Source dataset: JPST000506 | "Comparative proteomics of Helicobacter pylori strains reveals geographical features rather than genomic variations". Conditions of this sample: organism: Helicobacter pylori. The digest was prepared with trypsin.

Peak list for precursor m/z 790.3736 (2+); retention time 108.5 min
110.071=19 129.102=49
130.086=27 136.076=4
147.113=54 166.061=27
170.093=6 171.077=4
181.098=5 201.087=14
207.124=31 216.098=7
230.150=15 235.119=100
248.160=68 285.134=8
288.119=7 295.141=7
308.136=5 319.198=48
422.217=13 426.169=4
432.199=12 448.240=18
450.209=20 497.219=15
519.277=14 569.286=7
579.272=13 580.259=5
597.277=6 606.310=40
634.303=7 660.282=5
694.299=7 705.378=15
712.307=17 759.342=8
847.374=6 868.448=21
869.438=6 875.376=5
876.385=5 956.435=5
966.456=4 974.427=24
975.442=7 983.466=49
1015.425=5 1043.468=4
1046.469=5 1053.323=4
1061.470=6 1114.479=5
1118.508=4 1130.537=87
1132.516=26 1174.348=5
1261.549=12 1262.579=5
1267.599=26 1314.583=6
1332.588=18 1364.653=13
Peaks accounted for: internal PH (235.119); y10 (1130.537); y2 (248.160); y1 (147.113); y1-H2O (129.102); y9 (983.466); y3 (319.198); y6 (606.310); internal PH-CO (207.124); y1-NH3 (130.086); y11 (1267.599); b11 (1132.516); y8 (868.448); b5 (450.209); imm. H (110.071); y4 (448.240); b13 (1332.588); b7 (712.307); y7 (705.378); y2-H2O (230.150); internal AE (201.087); y5 (519.277); b6-H2O (579.272); a5 (422.217); y12 (1364.653); b12 (1261.549); b5-H2O (432.199); internal HF (285.134); internal PHFDYV (759.342); b3 (216.098); a6 (569.286); b7-H2O (694.299); b4-H2O (295.141); y11²⁺ (634.303); internal SAE (288.119); b6 (597.277); b13-H2O (1314.583); a8 (847.374); b10 (1061.470); internal PHFDY (660.282); b9-H2O (956.435); b8 M+1 (876.385); b8 (875.376); b10-H2O (1043.468); internal FDY (426.169); imm. Y (136.076)
Possible sequences:
- GGTPHFDYVSAEATK (confidence 0.99)
PTMs: none | Formula: C70H102N18O24 | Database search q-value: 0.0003 | Measured neutral mass: 1578.733 Da | Residues whose order the peaks leave open: G1-T3